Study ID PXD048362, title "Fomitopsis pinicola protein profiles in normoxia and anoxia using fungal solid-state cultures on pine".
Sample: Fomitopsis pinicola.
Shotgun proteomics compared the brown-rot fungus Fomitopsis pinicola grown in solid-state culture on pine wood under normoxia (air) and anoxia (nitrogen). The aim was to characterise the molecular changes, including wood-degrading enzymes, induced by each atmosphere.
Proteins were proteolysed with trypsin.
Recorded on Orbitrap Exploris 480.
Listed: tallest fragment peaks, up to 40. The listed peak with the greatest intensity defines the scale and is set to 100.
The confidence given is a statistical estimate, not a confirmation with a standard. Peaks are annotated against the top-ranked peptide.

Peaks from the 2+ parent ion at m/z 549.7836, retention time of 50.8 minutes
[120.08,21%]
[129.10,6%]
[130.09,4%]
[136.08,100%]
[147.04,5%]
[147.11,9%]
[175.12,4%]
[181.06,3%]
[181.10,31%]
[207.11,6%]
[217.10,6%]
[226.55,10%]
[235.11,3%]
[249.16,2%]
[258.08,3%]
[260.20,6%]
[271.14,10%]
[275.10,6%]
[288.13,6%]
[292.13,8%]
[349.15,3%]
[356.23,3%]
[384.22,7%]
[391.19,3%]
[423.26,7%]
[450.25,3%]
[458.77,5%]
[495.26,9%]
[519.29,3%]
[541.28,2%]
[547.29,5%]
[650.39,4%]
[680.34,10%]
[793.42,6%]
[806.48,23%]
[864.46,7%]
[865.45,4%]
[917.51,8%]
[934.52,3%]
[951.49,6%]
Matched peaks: 175.12 (y1 +R), 450.25 (y3 +QF), 680.34 (y5 +TE), 793.42 (y6 +L), 864.46 (y7 +A), 951.49 (y8 +S), 235.11 (b2 +FS), 217.10 (b2-H2O), 288.13 (b3-H2O), 207.11 (a2), 120.08 (imm(F))
Suggested sequence: FSALTEQFR
Chance of being right: 99%
PTMs: none
Mass error: +1.9 ppm
Cleavages seen: 6 of 8
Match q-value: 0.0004
Protein: Hsp90 chaperone protein kinase-targeting subunit (FOMPIDRAFT_1026086, S8EYZ3)
Protein positions: 81-89
Observed mass: 1097.553 Da
Residues the ladder does not order: T5-E6, Q7-F8
Likely co-fragmented peptide: YQGVNLYIK (2+, m/z 549.30): 147.11 (y1), 260.20 (y2), 292.13 (b2), 349.15 (b3), 423.26 (y3), 650.39 (y5), 806.48 (y7)